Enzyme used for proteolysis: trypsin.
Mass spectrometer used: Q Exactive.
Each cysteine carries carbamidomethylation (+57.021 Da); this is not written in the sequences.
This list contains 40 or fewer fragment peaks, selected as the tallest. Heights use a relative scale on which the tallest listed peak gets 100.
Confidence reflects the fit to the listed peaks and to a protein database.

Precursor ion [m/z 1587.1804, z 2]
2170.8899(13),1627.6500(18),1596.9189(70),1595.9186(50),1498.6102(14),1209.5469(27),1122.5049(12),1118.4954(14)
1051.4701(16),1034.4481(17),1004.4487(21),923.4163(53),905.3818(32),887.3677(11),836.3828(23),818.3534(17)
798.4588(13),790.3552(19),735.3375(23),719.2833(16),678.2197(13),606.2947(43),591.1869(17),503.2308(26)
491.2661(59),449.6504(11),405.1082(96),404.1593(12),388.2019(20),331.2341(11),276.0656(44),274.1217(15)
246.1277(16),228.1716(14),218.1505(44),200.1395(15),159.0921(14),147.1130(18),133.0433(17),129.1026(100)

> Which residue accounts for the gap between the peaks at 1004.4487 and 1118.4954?
Here the gap is 114.0467, a match for asparagine (N) with its residue mass of 114.0429.

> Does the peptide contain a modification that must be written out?
No.

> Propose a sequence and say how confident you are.
VKCDEWSVNSGGNIECESAQSTEDCIAK 0.99

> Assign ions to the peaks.
129.1026: y(1)-H2O, 133.0433: imm(C(cam)), 147.1130: y(1), 159.0921: imm(W), 200.1395: y(2)-H2O, 218.1505: y(2), 228.1716: b(2), 246.1277: internal-CI-CO, 274.1217: internal-CI, 276.0656: internal-CD, 331.2341: y(3), 388.2019: b(3), 404.1593: internal-KCD, 405.1082: internal-CDE, 491.2661: y(4), 503.2308: b(4), 591.1869: internal-CDEW, 606.2947: y(5), 735.3375: y(6), 790.3552: a(6), 818.3534: b(6), 836.3828: y(7), 887.3677: b(7)-H2O, 905.3818: b(7), 923.4163: y(8), 1004.4487: b(8), 1034.4481: y(9)-NH3, 1051.4701: y(9), 1118.4954: b(9), 1122.5049: y(10), 1209.5469: y(11), 1498.6102: y(13), 1627.6500: y(14)

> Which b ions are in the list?
b2, b3, b4, b6, b7, b8 and b9.

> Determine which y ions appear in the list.
y1, y2, y3, y4, y5, y6, y7, y8, y9, y10, y11, y13 and y14.